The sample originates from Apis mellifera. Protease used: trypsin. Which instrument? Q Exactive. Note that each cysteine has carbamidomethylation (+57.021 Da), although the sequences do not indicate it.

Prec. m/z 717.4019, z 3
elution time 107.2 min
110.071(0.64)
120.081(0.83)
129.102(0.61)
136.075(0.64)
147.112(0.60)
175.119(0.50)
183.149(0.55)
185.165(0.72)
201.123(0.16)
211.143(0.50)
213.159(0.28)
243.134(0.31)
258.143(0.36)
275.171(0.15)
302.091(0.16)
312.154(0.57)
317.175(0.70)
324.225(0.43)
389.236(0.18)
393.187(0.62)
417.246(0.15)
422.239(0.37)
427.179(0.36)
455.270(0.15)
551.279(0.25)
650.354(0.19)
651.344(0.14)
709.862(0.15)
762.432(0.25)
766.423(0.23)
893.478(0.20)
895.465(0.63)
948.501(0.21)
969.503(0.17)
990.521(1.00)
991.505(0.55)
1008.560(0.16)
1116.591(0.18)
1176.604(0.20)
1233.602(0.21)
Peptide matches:
#1 VLPLLMLHGWPGSVVEFQK (confidence 0.99)
Theoretical neutral mass: 2149.1758 Da
Mass error: +3.7 ppm
Explained intensity: 47%
Cleavages seen: 9 of 18
Neutral mass: 2149.184 Da
Explained peaks:
110.071 immonium H
120.081 immonium F
129.102 y1-18
147.112 y1
185.165 a2
213.159 b2
258.143 y2-17
275.171 y2
324.225 internal-LPL
422.239 y3
455.270 internal-PLLM
551.279 y4
650.354 y5
893.478 y8
969.503 y17^2
990.521 y9
1176.604 y10